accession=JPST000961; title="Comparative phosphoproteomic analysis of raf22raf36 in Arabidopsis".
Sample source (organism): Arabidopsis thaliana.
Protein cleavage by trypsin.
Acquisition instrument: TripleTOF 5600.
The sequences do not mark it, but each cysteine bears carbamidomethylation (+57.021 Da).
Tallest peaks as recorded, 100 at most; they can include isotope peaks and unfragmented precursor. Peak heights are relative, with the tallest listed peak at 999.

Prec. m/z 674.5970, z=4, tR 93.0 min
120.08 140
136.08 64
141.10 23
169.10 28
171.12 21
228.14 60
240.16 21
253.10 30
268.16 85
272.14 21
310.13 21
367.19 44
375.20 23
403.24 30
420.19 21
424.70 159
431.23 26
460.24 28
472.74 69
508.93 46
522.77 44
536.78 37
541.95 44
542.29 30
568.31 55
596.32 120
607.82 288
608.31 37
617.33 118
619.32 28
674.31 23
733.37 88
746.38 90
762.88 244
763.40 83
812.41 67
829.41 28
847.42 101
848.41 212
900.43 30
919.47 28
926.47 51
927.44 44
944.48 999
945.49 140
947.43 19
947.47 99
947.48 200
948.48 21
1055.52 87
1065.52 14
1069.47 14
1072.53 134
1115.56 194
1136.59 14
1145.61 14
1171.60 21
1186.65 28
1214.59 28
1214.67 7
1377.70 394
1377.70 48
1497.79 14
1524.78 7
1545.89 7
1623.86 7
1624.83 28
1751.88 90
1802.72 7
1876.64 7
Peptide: DRQPVHDVPAVYFVQPTESNLQR [very strong, 99%]
Calculated monoisotopic mass: 2694.3514 Da; Precursor error: +2.8 ppm; Matched intensity: 82%; Backbone bonds with an ion: 15 of 22; Stretches of unproven order: D1-R2, Q3-V5, S19-R23
Interpreted peaks:
  944.48 y(8)
  1377.70 b(12)
  607.82 b(11)^2+
  762.88 b(13)^2+
  848.41 b(7)
  1115.56 b(10)
  424.70 b(7)^2+
  120.08 imm. F
  945.49 y(8) 13C
  1072.53 y(9)
  596.32 b(5)
  617.33 y(5)
  847.42 y(7)
  947.47 b(8)
  746.38 y(6)
  1751.88 b(15)
  733.37 b(6)
  1055.52 y(9)-NH3
  268.16 VPA internal
  472.74 y(8)^2+
  812.41 b(14)^2+
  136.08 imm. Y
  228.14 VQ internal
  926.47 y(8)-H2O
  508.93 b(13)^3+
  367.19 b(6)^2+
  522.77 b(9)^2+
  541.95 b(14)^3+
  927.44 y(8)-NH3
  536.78 y(9)^2+
  829.41 y(7)-H2O
  919.47 a(8)
  431.23 PAVY internal
  375.20 FVQ internal
  1171.60 y(10)
  272.14 b(2)
  948.48 b(8) 13C
  1524.78 b(13)